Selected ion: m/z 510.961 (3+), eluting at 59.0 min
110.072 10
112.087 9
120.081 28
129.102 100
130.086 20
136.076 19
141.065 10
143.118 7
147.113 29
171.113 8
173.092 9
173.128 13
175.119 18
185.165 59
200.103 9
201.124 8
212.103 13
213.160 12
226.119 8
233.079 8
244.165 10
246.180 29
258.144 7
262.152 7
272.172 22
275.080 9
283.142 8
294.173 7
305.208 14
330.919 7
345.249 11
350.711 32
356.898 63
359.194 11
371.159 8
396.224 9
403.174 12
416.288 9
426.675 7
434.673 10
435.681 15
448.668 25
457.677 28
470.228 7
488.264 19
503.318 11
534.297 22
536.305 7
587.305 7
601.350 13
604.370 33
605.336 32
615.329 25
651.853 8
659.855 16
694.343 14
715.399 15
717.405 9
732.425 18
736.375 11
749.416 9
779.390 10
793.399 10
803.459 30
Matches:
  VIKNC(+57.02)IAQTSAVVK (99%)
Elemental formula: C66H119N19O20S
Matched intensity: 44%
Bond coverage: 10 of 13
Observed mass: 1529.861 Da
Identified fragments: 129.102 y1-H2O+, 130.086 y1-NH3+, 147.113 y1+, 173.128 y3++, 185.165 a2+, 213.160 b2+, 246.180 y2+, 258.144 int SAV, 294.173 y6-NH3++, 345.249 y3+, 359.194 int TSAV, 403.174 int KNC(+57.02), 416.288 y4+, 503.318 y5+, 587.305 y11-NH3++, 604.370 y6+, 615.329 b5+, 659.855 y12++, 715.399 y7-NH3+, 732.425 y7+, 803.459 y8+

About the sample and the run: The study covers Homo sapiens and Mus musculus. Proteins were cut into peptides with trypsin. Note that the instrument was Q Exactive.